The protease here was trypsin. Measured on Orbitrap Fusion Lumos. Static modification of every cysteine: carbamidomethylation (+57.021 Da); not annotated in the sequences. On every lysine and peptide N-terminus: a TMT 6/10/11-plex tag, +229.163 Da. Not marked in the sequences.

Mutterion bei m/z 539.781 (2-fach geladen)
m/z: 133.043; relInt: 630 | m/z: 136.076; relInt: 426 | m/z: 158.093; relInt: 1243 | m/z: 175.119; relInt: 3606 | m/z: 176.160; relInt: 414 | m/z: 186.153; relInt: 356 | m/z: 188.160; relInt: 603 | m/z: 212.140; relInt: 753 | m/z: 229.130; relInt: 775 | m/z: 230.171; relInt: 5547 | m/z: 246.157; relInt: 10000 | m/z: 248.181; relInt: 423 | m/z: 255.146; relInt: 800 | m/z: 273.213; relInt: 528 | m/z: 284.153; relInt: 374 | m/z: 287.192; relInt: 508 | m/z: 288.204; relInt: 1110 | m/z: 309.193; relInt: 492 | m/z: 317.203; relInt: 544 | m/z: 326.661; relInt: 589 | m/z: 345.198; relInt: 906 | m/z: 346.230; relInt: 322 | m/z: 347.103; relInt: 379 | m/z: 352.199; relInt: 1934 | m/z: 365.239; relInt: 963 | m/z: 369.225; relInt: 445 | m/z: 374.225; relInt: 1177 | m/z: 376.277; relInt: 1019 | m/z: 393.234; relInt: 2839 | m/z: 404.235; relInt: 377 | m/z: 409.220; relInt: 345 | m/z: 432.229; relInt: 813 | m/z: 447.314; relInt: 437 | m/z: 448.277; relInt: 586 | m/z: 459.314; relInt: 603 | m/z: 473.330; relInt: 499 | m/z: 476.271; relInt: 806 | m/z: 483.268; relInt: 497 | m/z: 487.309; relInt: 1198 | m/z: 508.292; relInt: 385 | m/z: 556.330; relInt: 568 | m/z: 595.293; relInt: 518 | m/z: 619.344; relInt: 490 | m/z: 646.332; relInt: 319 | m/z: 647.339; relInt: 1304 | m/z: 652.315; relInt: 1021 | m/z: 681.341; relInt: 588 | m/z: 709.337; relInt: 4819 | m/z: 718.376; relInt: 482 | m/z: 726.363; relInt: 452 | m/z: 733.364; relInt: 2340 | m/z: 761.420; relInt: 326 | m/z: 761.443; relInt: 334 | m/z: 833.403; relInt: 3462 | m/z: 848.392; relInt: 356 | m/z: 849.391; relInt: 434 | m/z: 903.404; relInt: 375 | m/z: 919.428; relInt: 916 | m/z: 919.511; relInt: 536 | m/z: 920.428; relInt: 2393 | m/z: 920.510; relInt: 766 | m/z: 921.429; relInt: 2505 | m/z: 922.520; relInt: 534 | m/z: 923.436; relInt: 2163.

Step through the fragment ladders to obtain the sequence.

The 2+ precursor ion, m/z 539.781, has neutral mass 1077.547 Da.

b ladder from the N-terminus, baseline proton = 1.007:
b1 287.192: +286.185 = G with the terminal +229.16
b2 374.225: +87.033 = S
b3 487.309: +113.084 = L/I
b4 647.339: +160.030 = C(+57.02)
b5 718.376: +71.037 = A
b6 833.403: +115.027 = D
Step from the final b ion to the whole peptide (MH+ - H2O): 227.14 = a gap that may be A + R, or L/I + N, or Q + V (this step gives no order)

Combined: GSLCAD<227.14>. These steps give only the mass of each gap. L stands for leucine or isoleucine, which have the same mass.

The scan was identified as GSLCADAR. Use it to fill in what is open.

- AR: calculated 227.138, observed 227.14
Peptide mass: 1077.544 Da (calculated).

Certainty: highly likely
What each peak is: 175.119 y1 | 246.157 y2 | 287.192 b1 | 374.225 b2 | 487.309 b3 | 647.339 b4 | 718.376 b5 | 833.403 b6 | 158.093 y1-NH3 | 229.130 y2-NH3 | 346.230 a2 | 459.314 a3 | 619.344 a4 | 347.103 internal-CAD | 133.043 imm C(cam) | 230.171 tag ion